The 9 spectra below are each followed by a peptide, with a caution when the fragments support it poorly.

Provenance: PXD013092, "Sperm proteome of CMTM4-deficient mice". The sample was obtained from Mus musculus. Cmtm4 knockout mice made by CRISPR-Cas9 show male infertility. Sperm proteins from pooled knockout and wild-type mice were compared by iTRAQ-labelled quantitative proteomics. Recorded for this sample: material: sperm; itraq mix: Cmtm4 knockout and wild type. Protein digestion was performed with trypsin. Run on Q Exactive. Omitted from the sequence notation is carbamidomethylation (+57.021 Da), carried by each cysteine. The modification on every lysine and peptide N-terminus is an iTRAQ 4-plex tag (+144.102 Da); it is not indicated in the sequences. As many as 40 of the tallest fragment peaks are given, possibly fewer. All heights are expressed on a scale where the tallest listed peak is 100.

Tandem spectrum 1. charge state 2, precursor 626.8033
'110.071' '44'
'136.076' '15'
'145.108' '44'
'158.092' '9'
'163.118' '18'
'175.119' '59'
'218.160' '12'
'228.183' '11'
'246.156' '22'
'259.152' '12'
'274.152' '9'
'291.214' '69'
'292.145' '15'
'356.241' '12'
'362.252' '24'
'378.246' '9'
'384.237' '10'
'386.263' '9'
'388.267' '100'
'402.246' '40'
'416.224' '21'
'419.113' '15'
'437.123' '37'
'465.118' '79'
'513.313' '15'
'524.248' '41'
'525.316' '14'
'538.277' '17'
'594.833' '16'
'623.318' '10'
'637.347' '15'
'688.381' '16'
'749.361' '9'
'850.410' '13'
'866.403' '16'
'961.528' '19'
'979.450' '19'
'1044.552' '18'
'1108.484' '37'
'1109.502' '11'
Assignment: EETNSEMLR (probable)
Explained peaks: y1 at 175.119; y6 at 749.361; y7 at 850.410; y8 at 979.450; b1 at 274.152; y1-17 at 158.092; a1 at 246.156; whole tag at 145.108

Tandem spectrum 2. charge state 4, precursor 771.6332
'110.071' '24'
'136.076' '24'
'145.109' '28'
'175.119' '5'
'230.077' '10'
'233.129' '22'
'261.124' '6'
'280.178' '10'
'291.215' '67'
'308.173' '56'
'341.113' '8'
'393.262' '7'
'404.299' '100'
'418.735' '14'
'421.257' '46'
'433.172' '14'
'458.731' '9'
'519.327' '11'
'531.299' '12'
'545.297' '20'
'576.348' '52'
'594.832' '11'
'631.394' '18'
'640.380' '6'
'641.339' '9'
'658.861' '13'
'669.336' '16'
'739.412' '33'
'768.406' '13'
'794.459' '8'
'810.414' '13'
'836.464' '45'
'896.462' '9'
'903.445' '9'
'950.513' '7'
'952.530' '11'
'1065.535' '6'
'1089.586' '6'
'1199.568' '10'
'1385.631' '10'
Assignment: YIPLYTGHVQSTDADNVDNPYGDIK (secure)
Explained peaks: y1 at 291.215; y2 at 404.299; y3 at 519.327; y4 at 576.348; y5 at 739.412; y6 at 836.464; y6^2 at 418.735; y7 at 950.513; y8 at 1065.535; b1 at 308.173; b2 at 421.257; b4 at 631.394; b5 at 794.459; b7 at 952.530; b8 at 1089.586; b8^2 at 545.297; b9^2 at 594.832; b10^2 at 658.861; b13^2 at 810.414; b15^2 at 903.445; a1 at 280.178; a2 at 393.262; internal DN at 230.077; internal PY-28 at 233.129; internal PY at 261.124; internal PYGD at 433.172; internal PLYTGH at 669.336; immonium H at 110.071; immonium Y at 136.076; whole tag at 145.109

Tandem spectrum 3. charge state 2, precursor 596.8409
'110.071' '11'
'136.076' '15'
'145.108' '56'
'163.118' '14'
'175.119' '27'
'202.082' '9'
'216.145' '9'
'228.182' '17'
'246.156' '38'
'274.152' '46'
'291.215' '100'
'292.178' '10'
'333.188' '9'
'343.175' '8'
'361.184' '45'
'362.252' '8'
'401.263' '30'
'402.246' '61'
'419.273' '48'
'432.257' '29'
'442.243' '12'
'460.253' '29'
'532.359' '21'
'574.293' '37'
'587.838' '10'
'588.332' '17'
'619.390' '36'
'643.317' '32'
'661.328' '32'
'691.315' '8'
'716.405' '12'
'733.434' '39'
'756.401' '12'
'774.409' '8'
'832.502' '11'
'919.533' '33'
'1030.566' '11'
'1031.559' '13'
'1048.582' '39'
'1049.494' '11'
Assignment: ESVNSIQK (secure)
Explained peaks: y1 at 291.215; y2 at 419.273; y3 at 532.359; y4 at 619.390; y5 at 733.434; y6 at 832.502; y7 at 919.533; b1 at 274.152; b2 at 361.184; b3 at 460.253; b4 at 574.293; b5 at 661.328; b6 at 774.409; y2-18 at 401.263; y2-17 at 402.246; y5-17 at 716.405; b2-18 at 343.175; b3-18 at 442.243; b5-18 at 643.317; b6-18 at 756.401; a1 at 246.156; a2 at 333.188; a3 at 432.257; precursor-18^2 at 587.838; precursor-17^2 at 588.332; internal NS at 202.082; whole tag at 145.108

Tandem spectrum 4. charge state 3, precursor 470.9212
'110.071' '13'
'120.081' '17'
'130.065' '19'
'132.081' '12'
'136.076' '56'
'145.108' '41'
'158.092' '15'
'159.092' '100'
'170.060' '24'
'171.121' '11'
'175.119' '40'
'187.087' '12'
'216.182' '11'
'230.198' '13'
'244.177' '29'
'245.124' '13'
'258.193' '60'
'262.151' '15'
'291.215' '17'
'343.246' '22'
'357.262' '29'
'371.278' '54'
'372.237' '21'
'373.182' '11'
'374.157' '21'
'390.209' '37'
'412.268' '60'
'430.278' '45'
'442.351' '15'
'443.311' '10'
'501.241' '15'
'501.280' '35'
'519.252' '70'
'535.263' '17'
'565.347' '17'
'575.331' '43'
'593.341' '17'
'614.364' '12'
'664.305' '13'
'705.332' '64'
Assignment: VVSYLWEQSR (secure)
Explained peaks: y1 at 175.119; y2 at 262.151; y3 at 390.209; y4 at 519.252; y5 at 705.332; b1 at 244.177; b2 at 343.246; b3 at 430.278; b4 at 593.341; y1-17 at 158.092; y2-17 at 245.124; y3-17 at 373.182; y4-18 at 501.241; b3-18 at 412.268; b4-18 at 575.331; a1 at 216.182; a4 at 565.347; immonium Y at 136.076; immonium W at 159.092; whole tag at 145.108

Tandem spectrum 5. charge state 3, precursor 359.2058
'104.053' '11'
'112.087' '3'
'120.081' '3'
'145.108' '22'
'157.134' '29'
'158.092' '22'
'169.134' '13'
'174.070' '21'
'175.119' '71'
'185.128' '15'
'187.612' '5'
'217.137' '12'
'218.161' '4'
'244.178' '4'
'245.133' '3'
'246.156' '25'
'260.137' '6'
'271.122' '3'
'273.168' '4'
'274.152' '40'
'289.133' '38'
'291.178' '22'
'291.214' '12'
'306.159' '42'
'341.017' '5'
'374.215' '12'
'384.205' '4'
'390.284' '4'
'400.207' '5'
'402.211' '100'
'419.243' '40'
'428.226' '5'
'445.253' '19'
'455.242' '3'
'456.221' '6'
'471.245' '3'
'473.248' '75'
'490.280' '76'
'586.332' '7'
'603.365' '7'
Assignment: EQALALMR (secure)
Explained peaks: y1 at 175.119; y2 at 306.159; y3 at 419.243; y4 at 490.280; y5 at 603.365; b1 at 274.152; b2 at 402.211; b3 at 473.248; b4 at 586.332; y1-17 at 158.092; y2-17 at 289.133; b3-18 at 455.242; b3-17 at 456.221; a1 at 246.156; a2 at 374.215; a3 at 445.253; internal AL-28 at 157.134; internal AL at 185.128; internal LM-28 at 217.137; internal LM at 245.133; immonium M at 104.053; immonium R-17 at 112.087; whole tag at 145.108

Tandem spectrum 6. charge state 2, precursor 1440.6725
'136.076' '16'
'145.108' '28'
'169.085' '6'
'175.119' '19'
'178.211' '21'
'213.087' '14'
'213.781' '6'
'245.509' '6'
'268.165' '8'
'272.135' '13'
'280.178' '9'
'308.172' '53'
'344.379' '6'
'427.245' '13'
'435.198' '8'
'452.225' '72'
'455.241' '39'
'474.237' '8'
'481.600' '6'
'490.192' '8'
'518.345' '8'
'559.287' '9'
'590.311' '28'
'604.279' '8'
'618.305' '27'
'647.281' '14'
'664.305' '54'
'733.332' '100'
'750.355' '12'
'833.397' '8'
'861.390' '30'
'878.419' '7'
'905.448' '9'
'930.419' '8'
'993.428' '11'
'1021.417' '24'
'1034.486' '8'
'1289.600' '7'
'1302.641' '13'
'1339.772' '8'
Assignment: YFYDQCPAVAGYGPIEQLPDYNR (secure)
Explained peaks: y1 at 175.119; y3 at 452.225; y5 at 664.305; y7 at 905.448; y8 at 1034.486; b1 at 308.172; b2 at 455.241; b3 at 618.305; b4 at 733.332; b5 at 861.390; b6 at 1021.417; y2-17 at 272.135; y3-17 at 435.198; y5-17 at 647.281; a1 at 280.178; a2 at 427.245; a3 at 590.311; a5 at 833.397; a6 at 993.428; internal PD at 213.087; internal PAV at 268.165; internal PDYN at 490.192; internal PAVAGY at 559.287; immonium Y at 136.076; whole tag at 145.108

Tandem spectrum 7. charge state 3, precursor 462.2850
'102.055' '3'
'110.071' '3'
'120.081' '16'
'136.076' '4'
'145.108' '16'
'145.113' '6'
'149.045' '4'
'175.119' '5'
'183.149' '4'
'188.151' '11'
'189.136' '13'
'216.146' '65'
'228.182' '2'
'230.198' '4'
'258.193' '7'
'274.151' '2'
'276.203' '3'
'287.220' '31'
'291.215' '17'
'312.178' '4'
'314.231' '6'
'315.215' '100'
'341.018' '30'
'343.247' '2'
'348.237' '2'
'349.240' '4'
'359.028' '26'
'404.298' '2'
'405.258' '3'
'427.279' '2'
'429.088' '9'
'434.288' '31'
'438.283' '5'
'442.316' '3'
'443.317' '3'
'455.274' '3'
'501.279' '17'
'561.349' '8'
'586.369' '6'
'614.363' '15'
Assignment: ELGGIPIVGNK (probable)
Explained peaks: y1 at 291.215; y2 at 405.258; y4 at 561.349; b1 at 274.151; b4 at 501.279; b5 at 614.363; a5 at 586.369; immonium E at 102.055; whole tag at 145.108

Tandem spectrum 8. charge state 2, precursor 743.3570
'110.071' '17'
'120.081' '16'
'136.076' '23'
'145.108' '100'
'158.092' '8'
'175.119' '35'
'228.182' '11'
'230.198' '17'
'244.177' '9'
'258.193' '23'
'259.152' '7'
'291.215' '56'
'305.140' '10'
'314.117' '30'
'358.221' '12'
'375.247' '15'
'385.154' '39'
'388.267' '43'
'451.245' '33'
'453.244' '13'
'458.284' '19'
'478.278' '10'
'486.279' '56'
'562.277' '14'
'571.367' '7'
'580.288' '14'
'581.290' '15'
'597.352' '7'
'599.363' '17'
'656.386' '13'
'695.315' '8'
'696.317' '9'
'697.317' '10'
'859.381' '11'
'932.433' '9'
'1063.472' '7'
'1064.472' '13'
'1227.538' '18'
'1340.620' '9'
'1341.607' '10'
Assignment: NCAVEFNFGQR (uncertain)
Explained peaks: y1 at 175.119; y10 at 1227.538; b1 at 259.152; y1-17 at 158.092; immonium F at 120.081; whole tag at 145.108

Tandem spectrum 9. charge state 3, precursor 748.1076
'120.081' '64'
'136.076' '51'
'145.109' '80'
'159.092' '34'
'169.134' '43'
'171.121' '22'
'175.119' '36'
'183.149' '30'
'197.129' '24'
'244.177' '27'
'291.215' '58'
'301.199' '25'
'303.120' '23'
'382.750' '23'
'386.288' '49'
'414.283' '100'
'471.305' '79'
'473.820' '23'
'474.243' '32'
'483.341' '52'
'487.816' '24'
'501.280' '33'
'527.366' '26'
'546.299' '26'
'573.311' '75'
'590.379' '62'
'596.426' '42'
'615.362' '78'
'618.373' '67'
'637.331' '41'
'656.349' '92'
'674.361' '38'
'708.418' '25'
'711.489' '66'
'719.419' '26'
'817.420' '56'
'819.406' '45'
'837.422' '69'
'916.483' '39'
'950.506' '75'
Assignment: SQNVTYLPVGQTVPLKLP (probable)
Explained peaks: y5 at 711.489; b3 at 474.243; b4 at 573.311; b5 at 674.361; b6 at 837.422; b7 at 950.506; y3-18 at 483.341; y4-18 at 596.426; b5-18 at 656.349; b6-18 at 819.406; immonium Y at 136.076; whole tag at 145.109